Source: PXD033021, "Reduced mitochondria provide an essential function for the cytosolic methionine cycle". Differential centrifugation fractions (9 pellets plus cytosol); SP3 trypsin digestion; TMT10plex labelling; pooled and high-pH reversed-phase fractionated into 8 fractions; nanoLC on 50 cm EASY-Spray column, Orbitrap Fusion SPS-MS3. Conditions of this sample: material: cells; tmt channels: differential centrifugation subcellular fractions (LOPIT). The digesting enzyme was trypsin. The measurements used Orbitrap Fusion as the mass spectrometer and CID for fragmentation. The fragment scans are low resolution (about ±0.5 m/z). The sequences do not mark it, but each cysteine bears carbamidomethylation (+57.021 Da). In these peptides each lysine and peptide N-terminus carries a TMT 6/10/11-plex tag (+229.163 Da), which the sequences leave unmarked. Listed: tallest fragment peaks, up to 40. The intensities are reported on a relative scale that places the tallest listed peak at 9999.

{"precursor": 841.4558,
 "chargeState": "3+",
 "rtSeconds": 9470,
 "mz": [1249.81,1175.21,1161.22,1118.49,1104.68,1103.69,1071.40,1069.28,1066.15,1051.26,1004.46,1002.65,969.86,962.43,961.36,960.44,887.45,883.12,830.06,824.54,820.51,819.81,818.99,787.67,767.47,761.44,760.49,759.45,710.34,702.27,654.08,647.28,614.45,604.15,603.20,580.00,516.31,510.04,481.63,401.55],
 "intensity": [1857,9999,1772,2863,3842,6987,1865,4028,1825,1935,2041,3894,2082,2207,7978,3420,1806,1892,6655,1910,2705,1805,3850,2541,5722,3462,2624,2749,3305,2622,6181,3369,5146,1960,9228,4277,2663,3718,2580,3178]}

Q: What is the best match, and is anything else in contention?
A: LTAVSFLGCAGITDQGVSDLIR
Match confidence: very strong

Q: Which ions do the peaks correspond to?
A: 401.55: y3 | 516.31: y4 | 603.20: y5 | 604.15: y5 13C | 614.45: b4 | 654.08: b11^2+ | 702.27: y6 | 710.34: b12^2+ | 759.45: y7 | 820.51: a6 | 887.45: y8 | 960.44: b17^2+ | 1002.65: y9 | 1004.46: y19^2+ or b18^2+ | 1103.69: y10 | 1104.68: y10 13C | 1118.49: b20^2+ | 1249.81: b10